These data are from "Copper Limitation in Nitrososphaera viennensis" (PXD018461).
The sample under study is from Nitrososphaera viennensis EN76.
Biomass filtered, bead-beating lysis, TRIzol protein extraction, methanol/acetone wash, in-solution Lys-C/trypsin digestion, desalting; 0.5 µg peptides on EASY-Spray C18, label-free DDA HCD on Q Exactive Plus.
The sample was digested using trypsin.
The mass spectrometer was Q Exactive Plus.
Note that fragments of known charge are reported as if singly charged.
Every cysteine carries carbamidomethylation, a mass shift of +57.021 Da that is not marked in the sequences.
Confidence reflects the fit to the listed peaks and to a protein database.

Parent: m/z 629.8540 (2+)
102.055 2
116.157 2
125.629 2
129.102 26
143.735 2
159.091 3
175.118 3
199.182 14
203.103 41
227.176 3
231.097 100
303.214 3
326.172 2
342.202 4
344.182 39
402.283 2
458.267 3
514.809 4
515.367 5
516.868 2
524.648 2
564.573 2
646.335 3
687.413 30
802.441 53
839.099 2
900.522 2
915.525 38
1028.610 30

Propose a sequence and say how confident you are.
TELLDGDIVRK
Estimated confidence: 0.99
Runners-up: none

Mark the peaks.
102.055	E immonium
129.102	y(1)-18
199.182	LL-28 internal
203.103	a(2)
227.176	LL internal
231.097	b(2)
303.214	y(2)
326.172	b(3)-18
342.202	LLD internal
344.182	b(3)
402.283	y(3)
458.267	y(8)^2+
514.809	y(9)^2+
515.367	y(4)
687.413	y(6)
802.441	y(7)
915.525	y(8)
1028.610	y(9)

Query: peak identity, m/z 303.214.
The peak at m/z 303.214 is assigned to y(2), which represents the last 2 residues (RK), charge 1+.